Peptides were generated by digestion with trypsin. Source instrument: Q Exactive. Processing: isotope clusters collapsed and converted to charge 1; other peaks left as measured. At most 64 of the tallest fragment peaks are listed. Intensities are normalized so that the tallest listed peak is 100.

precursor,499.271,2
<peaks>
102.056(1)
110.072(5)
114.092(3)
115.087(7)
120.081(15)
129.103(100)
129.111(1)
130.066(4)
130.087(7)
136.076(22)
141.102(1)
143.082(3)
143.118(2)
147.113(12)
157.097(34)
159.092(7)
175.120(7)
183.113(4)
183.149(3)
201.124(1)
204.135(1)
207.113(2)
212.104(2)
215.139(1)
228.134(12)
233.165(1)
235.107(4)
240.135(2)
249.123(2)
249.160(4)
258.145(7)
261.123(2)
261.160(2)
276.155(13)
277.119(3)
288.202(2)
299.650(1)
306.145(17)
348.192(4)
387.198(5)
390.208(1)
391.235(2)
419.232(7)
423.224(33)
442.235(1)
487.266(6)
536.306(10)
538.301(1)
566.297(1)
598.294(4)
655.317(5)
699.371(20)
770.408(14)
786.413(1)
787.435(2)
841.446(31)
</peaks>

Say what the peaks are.
y1 +K = 147.113 | y2 +E = 276.155 | y3 +F = 423.224 | y4 +I = 536.306 | y5 +Y = 699.371 | y6 +A = 770.408 | y7 +A = 841.446 | b2 +GV = 157.097 | b3 +A = 228.134 | y1-NH3 = 130.087 | y2-H2O = 258.145 | a2 = 129.103 | int AA-CO = 115.087 | int AA = 143.082 | int AY-CO = 207.113 | int IF-CO = 233.165 | int AY = 235.107 | int FE-CO = 249.123 | int IF = 261.160 | int FE = 277.119 | int AAY = 306.145 | int AYI = 348.192 | int AAYI = 419.232 | E immonium = 102.056 | F immonium = 120.081 | Y immonium = 136.076

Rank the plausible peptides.
GVAAYIFEK (very high)

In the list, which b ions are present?
b2 and b3.

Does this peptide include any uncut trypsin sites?
There are none.

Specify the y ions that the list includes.
y1, y2, y3, y4, y5, y6 and y7.

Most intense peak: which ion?
The annotation at m/z 129.103 is a2, which stands for the first 2 residues (GV), charge 1+, minus CO.